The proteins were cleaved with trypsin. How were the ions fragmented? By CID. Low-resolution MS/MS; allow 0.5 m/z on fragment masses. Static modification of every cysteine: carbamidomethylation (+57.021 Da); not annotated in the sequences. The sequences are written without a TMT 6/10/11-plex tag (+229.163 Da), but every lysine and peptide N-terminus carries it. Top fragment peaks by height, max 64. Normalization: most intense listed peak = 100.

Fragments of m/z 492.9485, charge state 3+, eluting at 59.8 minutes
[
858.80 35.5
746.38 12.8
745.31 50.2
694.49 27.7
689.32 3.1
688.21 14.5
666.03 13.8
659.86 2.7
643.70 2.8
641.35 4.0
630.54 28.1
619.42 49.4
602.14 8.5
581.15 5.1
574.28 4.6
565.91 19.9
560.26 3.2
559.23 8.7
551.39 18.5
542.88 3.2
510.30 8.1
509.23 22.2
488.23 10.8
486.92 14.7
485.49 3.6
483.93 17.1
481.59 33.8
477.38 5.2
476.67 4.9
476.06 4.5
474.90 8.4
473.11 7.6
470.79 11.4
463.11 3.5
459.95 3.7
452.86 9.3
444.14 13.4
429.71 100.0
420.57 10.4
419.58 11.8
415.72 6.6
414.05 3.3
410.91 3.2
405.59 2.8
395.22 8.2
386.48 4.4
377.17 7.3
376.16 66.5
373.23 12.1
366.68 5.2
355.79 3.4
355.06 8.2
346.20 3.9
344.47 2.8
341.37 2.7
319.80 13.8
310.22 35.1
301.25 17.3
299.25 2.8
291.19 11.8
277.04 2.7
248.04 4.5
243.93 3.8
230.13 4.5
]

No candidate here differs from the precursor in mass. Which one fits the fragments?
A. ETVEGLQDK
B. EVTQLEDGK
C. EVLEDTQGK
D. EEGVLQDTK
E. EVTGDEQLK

Choice A, ETVEGLQDK.

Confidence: high, 99%
Matched peaks:
  310.22 y3++
  366.68 y4++
  373.23 b5++
  376.16 y1
  377.17 y1 isotope
  395.22 y5++
  429.71 b6++
  486.92 prec-H2O+++
  509.23 y7++
  559.23 b3
  560.26 b3 isotope
  619.42 y3
  688.21 b4
  689.32 b4 isotope
  745.31 b5
  746.38 b5 isotope